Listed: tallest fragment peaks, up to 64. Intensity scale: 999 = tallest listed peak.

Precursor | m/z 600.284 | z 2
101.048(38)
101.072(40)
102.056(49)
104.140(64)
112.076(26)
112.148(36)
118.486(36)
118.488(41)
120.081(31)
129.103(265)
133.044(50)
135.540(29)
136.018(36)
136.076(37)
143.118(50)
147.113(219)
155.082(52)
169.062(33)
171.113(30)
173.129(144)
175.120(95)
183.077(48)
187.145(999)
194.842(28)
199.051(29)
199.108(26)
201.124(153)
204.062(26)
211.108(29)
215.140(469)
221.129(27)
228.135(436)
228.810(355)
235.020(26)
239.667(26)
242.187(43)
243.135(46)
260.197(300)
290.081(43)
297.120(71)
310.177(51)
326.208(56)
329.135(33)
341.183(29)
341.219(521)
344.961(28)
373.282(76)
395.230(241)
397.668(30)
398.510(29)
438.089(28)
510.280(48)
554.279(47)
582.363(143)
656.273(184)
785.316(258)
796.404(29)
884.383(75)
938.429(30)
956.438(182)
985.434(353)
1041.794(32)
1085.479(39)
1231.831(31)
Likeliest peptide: TLTVEGC(+57.02)EYK, probability 99%
PTMs: carbamidomethylation on C7
Theoretical neutral mass: 1198.5540 Da
Explained intensity: 42%
Backbone bonds with an ion: 6 of 9
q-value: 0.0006
Source protein: Proteasome activator complex subunit 4 (Psme4, Q5SSW2)
Protein positions: 952-961
Measured neutral mass: 1198.553 Da
Ion assignments: [(102.056, "imm E"), (129.103, "y1-H2O"), (133.044, "imm C(cam)"), (136.076, "imm Y"), (147.113, "y1"), (187.145, "a2"), (215.140, "b2"), (310.177, "y2"), (656.273, "y5"), (785.316, "y6"), (884.383, "y7"), (985.434, "y8")]

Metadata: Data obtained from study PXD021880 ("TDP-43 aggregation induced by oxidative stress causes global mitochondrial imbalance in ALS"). Organism of origin: Mus musculus. Digestion of the proteins employed trypsin. The peptides were measured on Q Exactive HF. Where isotope peaks gave a fragment's charge, it was converted to its singly charged m/z.